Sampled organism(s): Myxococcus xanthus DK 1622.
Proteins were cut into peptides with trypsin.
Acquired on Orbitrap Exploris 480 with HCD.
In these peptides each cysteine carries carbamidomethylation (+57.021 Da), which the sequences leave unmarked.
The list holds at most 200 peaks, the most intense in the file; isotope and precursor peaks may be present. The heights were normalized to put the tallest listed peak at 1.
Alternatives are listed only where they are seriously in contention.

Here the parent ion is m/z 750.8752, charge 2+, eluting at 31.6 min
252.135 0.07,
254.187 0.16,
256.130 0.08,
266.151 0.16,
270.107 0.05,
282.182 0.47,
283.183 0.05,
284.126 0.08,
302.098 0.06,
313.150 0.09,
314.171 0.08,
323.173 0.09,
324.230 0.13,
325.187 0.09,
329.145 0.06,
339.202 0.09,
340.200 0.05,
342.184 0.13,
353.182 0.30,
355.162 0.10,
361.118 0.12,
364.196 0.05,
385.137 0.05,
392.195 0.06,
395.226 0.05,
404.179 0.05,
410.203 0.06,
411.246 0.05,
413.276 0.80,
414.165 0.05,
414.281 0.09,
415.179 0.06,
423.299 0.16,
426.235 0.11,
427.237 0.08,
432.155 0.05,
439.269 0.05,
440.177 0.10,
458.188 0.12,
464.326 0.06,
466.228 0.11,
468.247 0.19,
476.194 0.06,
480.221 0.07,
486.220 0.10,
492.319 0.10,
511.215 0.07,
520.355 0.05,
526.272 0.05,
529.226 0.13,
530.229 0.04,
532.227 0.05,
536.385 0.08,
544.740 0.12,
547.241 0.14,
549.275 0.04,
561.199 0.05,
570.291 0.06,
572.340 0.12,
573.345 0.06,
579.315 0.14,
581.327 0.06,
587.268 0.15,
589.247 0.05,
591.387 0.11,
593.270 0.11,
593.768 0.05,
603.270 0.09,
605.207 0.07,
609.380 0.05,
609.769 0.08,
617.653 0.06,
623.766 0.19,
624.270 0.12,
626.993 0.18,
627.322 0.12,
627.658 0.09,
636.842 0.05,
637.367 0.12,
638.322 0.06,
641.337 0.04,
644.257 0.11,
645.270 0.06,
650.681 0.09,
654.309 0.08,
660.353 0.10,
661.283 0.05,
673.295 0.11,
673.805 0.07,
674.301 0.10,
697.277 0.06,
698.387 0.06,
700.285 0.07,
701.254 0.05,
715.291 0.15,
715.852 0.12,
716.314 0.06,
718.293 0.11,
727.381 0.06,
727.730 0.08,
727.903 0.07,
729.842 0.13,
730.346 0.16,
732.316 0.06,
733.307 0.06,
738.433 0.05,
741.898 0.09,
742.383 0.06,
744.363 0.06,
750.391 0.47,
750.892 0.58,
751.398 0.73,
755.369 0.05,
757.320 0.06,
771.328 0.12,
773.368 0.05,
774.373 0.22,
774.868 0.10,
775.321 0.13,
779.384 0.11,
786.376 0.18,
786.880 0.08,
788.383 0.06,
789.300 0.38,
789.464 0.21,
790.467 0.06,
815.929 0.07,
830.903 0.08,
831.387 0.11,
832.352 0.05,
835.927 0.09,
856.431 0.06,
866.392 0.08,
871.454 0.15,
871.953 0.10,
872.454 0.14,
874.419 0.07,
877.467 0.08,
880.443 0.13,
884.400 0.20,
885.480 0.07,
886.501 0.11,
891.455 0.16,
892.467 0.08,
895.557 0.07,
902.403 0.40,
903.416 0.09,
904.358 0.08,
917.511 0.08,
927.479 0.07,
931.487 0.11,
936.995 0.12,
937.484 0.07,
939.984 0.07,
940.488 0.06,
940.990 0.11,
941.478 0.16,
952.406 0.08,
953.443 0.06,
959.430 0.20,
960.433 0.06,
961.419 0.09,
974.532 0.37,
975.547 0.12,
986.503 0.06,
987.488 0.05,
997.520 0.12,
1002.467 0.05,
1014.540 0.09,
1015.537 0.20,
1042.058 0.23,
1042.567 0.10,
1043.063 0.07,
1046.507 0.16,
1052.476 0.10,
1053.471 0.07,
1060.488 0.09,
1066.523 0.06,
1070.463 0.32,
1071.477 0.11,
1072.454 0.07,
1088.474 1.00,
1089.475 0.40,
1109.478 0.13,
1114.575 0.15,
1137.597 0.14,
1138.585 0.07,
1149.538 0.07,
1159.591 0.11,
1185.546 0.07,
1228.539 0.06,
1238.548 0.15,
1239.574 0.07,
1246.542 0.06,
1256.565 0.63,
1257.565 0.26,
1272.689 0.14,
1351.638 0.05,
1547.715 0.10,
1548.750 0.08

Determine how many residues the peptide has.
Peptide length = 15 residues.

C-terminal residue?
Residue: leucine or isoleucine (L/I).

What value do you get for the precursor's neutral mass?
1499.736 Da = 2 × (m/z − 1.00728).

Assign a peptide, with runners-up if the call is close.
ALEGDTSDIGEPAIL [99%]

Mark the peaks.
1088.474,b11
413.276,y4
1256.565,b13
282.182,int(PAI)
902.403,b9
1089.475,b11 iso1
1070.463,b11-18
353.182,b4-18
1257.565,b13 iso1
959.430,b10
1015.537,y10
884.400,b9-18
587.268,b6
1238.548,b13-18
997.520,y10-18
486.220,b5
355.162,int(GEPA)
414.281,y4 iso1
284.126,int(GEP)
314.171,b3
874.419,a9
581.327,y6-18
960.433,b10 iso1
302.098,int(EGD)
1351.638,b14-18
283.183,int(PAI) iso1

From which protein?
Elongation factor Tu 2 (tuf2, Q1D776), residues 178 to 192; it is shared, with other genes numbering 1.

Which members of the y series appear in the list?
y4 and y10.

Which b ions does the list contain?
b3, b5, b6, b9, b10, b11 and b13.